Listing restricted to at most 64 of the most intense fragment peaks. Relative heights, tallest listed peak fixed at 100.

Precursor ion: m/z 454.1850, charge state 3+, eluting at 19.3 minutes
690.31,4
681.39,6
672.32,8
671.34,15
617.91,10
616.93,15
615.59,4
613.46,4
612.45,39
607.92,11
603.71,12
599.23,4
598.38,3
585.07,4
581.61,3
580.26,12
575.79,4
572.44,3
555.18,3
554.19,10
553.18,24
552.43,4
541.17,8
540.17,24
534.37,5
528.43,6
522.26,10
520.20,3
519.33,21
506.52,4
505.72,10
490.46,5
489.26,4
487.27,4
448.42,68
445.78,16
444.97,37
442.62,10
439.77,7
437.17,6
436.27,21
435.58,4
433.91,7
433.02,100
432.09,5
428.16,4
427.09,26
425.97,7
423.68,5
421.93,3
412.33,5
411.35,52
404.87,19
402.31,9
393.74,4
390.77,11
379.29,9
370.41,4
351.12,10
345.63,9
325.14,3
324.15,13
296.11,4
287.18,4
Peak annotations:
296.11 → a_2+
324.15 → b_2+
345.63 → y_6++
351.12 → y_3+
404.87 → b_6++
411.35 → y_7++
505.72 → b_8++
519.33 → y_9++
540.17 → b_4+
541.17 → b_4+ M+1
553.18 → y_5+
554.19 → y_5+ M+1
607.92 → b_10++
612.45 → y_10++
671.34 → b_5+
672.32 → b_5+ M+1
690.31 → y_6+
Candidates:
* HWSEMHSDGM(ox)K (prob. 99%)
Modifications: oxidation on M10; Calculated monoisotopic mass: 1359.5336 Da; Error: -0.3 ppm; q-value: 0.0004; Protein match: Citrate synthase (gltA, P0ABH7); Protein positions: 395-405; Precursor neutral mass: 1359.533 Da; Specificity: one end was not made by the enzyme; Order not fixed by the main ion series: S3-E4, S7-D8, G9-M10

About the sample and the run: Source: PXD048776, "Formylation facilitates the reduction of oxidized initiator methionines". Organism(s): Escherichia coli. Sample conditions: method: C18 nanoLC, Orbitrap Fusion Lumos, positive mode, DDA CID. Protease for the digest: trypsin. Tandem mass spectra were obtained by CID. Fragment m/z values are accurate only to about 0.5.